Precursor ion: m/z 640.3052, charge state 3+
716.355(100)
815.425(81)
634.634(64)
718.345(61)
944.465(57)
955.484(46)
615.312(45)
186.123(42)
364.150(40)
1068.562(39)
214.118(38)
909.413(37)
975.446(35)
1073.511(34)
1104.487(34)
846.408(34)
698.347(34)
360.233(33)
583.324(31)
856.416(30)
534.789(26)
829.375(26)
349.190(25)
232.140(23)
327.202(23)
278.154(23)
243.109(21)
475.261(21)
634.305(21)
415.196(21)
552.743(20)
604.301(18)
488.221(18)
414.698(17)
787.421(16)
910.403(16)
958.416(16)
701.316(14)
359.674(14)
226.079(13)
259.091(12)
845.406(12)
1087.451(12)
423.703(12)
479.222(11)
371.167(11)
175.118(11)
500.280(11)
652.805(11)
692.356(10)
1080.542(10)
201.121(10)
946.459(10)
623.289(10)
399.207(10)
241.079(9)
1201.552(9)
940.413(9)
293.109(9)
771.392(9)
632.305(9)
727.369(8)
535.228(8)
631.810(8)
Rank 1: RTIEDTVEEQNEDKGR
Probability: 99%
Modifications: none; Molecular formula: C76H127N25O33; Calculated monoisotopic mass: 1917.9028 Da; Error: -4.7 ppm; Bonds covered: 13 of 15; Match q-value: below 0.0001; Neutral mass: 1917.894 Da; Order taken from the database: R1-I3
Ions assigned: y1 175.118; y2 232.140; y3 360.233; y4 475.261; y5 604.301; y6 718.345; y6^2 359.674; y7 846.408; y7^2 423.703; y8 975.446; y8^2 488.221; y9 1104.487; y9^2 552.743; y11^2 652.805; b3^2 186.123; b4 500.280; b5 615.312; b6 716.355; b7 815.425; b8 944.465; b9 1073.511; b10 1201.552; y6-NH3 701.316; y7-NH3 829.375; y7-H2O^2 414.698; y7-NH3^2 415.196; y8-NH3 958.416; y8-H2O^2 479.222; y9-NH3 1087.451; b6-H2O 698.347; b7-H2O^2 399.207; precursor-H2O^3 634.305; precursor-NH3^3 634.634; TV internal 201.121; EE-H2O internal 241.079; QN internal 243.109; EE internal 259.091

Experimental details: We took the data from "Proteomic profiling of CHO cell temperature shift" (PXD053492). Species: Cricetulus griseus. The sample: strain: CHO-K1 (monoclonal antibody producing); material: cells; medium: SFM-II; treatment: temperature shift to 31 °C. The sample was digested using trypsin. Instrument = Orbitrap Eclipse; fragmentation = HCD.